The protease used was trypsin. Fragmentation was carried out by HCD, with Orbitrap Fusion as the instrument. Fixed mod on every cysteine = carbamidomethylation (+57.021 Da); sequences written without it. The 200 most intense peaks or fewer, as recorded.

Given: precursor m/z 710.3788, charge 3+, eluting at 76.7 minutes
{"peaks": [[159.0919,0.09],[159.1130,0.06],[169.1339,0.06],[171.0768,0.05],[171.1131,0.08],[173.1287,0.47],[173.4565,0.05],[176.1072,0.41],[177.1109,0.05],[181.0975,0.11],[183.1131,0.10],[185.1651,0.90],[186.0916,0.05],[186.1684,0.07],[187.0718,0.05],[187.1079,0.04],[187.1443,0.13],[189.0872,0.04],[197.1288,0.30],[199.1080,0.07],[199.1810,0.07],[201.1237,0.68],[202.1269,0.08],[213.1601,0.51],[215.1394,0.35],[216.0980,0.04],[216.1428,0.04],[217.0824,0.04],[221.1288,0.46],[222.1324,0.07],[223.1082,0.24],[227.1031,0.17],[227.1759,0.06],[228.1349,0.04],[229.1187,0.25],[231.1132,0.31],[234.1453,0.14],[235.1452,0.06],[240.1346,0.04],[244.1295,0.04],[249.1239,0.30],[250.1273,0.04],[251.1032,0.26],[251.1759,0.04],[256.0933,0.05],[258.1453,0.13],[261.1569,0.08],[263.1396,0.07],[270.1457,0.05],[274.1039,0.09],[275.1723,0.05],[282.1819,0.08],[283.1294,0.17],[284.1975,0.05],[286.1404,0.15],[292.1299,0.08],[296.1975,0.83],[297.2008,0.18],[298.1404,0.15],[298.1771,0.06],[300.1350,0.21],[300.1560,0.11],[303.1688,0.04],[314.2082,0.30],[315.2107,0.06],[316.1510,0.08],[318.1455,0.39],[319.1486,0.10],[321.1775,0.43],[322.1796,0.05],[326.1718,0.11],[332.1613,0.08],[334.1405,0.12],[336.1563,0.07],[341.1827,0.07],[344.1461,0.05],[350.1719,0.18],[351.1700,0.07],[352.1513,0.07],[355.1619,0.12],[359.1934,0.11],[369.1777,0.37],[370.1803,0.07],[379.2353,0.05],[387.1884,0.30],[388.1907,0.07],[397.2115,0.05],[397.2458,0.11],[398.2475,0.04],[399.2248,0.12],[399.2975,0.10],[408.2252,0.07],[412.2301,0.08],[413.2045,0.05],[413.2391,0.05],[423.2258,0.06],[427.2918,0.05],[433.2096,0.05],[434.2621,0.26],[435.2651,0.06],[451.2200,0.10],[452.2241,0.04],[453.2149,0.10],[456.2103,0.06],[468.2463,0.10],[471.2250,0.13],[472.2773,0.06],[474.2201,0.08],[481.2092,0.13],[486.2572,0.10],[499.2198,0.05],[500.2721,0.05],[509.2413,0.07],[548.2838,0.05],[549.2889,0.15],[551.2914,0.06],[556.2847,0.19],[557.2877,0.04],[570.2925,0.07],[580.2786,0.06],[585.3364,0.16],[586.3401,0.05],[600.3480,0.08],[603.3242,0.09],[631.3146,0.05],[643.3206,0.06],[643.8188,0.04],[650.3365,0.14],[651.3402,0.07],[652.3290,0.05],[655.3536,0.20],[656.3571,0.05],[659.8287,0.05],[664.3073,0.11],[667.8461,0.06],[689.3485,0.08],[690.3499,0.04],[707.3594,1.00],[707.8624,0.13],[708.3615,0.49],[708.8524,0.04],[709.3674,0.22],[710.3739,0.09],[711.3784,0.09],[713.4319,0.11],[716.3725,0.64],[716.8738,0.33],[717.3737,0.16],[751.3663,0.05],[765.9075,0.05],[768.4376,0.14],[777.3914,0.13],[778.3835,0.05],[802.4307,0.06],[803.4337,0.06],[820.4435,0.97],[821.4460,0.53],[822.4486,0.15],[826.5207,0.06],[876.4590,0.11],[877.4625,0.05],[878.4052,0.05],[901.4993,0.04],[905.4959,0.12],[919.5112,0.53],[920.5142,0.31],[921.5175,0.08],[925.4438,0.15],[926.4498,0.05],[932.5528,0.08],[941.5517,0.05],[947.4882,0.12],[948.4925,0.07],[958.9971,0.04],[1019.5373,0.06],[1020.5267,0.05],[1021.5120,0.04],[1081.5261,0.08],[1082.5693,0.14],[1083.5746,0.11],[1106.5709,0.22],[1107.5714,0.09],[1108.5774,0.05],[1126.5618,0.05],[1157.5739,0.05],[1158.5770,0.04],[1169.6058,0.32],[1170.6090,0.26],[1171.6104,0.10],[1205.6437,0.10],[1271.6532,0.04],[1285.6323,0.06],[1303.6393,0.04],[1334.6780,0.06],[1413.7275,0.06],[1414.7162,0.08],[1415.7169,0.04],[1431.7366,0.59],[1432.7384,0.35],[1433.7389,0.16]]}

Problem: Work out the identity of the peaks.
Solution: y2 at 275.1723 | y3 at 412.2301 | y5 at 556.2847 | y6 at 655.3536 | y7 at 768.4376 | y8 at 905.4959 | y9 at 1019.5373 | y10 at 1106.5709 | y11 at 1205.6437 | y11++ at 603.3242 | y12 at 1334.6780 | y12++ at 667.8461 | y13 at 1431.7366 | y13++ at 716.3725 | y14++ at 765.9075 | y18++ at 958.9971 | b2 at 213.1601 | b3 at 284.1975 | b4 at 399.2248 | y2-NH3 at 258.1453 | y13-H2O at 1413.7275 | y13-NH3 at 1414.7162 | y13-H2O++ at 707.3594 | a2 at 185.1651 | internal VGS at 244.1295 | internal VAD at 286.1404 | internal DLS-H2O at 298.1404 | internal ADL at 300.1560 | internal DLS at 316.1510 | internal VPE at 326.1718 | internal ADLS at 387.1884 | internal LSVP at 397.2458 | internal SVPE at 413.2045 | internal SNHI at 452.2241 | internal PEVSNH at 664.3073 | a2 isotope at 186.1684 | internal ADLS isotope at 388.1907 | internal LSVP isotope at 398.2475 | y5 isotope at 557.2877 | y6 isotope at 656.3571 | y13-H2O++ isotope at 707.8624 | y13++ isotope at 716.8738 | y13++ 2nd isotope at 717.3737 | y10 isotope at 1107.5714 | y10 2nd isotope at 1108.5774 | y13-NH3 isotope at 1415.7169 | y13 isotope at 1432.7384 | y13 2nd isotope at 1433.7389

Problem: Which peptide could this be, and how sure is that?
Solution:
#1 IVADLSVPEVSNHIVGSHQK, fairly high
Looks chimeric with: FTSYVIGTDISSK/2 at m/z 709.36, with y2 at 234.1453 | b2 at 249.1239 | y3 at 321.1775 | b3 at 336.1563 | y4 at 434.2621 | b4 at 499.2198 | y5 at 549.2889 | y6 at 650.3365 | y8 at 820.4435 | y9 at 919.5112 | y10 at 1082.5693 | y11 at 1169.6058